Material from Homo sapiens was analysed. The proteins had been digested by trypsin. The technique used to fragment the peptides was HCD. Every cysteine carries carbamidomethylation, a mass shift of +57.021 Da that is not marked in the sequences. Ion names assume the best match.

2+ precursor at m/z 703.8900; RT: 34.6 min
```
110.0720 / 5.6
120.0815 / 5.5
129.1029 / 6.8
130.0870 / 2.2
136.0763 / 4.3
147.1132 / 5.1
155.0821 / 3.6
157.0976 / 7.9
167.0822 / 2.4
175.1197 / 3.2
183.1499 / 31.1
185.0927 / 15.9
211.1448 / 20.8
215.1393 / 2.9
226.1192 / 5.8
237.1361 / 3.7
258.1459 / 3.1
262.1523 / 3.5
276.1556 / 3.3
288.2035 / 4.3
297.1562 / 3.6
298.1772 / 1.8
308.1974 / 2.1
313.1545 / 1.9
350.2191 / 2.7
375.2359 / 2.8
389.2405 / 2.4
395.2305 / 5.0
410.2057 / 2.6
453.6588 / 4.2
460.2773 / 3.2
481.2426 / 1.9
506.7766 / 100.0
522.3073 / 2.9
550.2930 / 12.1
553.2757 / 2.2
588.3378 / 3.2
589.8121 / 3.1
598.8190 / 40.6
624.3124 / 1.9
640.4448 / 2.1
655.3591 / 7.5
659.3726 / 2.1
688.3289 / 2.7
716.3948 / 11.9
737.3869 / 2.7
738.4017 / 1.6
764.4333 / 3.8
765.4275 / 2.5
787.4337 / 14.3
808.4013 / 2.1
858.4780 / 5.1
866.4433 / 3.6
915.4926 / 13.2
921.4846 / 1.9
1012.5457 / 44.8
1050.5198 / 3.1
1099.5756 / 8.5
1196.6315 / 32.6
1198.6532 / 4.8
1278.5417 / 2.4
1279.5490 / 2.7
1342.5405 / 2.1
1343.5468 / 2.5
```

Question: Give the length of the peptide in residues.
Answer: Peptide length = 15 residues.

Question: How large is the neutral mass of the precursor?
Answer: 1405.765 Da = 2 × (m/z − 1.00728).

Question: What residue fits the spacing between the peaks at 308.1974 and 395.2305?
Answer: Observed 87.0331, residue mass 87.0320, matched to serine (S).

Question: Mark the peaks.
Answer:
147.1132 → y1
276.1556 → y2
389.2405 → y3
460.2773 → y4
588.3378 → y5
659.3726 → y6
716.3948 → y7
787.4337 → y8
858.4780 → y9
915.4926 → y10
1012.5457 → y11
506.7766 → y11(2+)
1099.5756 → y12
550.2930 → y12(2+)
1196.6315 → y13
598.8190 → y13(2+)
655.3591 → y14(2+)
211.1448 → b2
308.1974 → b3
395.2305 → b4
129.1029 → y1-H2O
130.0870 → y1-NH3
258.1459 → y2-H2O
589.8121 → y13-H2O(2+)
183.1499 → a2
155.0821 → int. PG
157.0976 → int. PS-CO
167.0822 → int. PS-H2O
185.0927 → int. PS
226.1192 → int. PGA
297.1562 → int. PGAA
298.1772 → int. LPS
410.2057 → int. PSPGA
481.2426 → int. PSPGAA

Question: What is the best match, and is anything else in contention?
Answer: PLPSPGAAGAQALEK [confident]

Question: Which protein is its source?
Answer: Trinucleotide repeat-containing gene 18 protein (TNRC18, O15417), residues 1356 to 1370.

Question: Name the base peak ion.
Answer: At m/z 506.7766: y11(2+), corresponding to the last 11 residues (PGAAGAQALEK), charge 2+.

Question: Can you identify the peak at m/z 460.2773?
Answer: At m/z 460.2773: y4, corresponding to the last 4 residues (ALEK), charge 1+.

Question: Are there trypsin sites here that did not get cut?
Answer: No missed cleavages.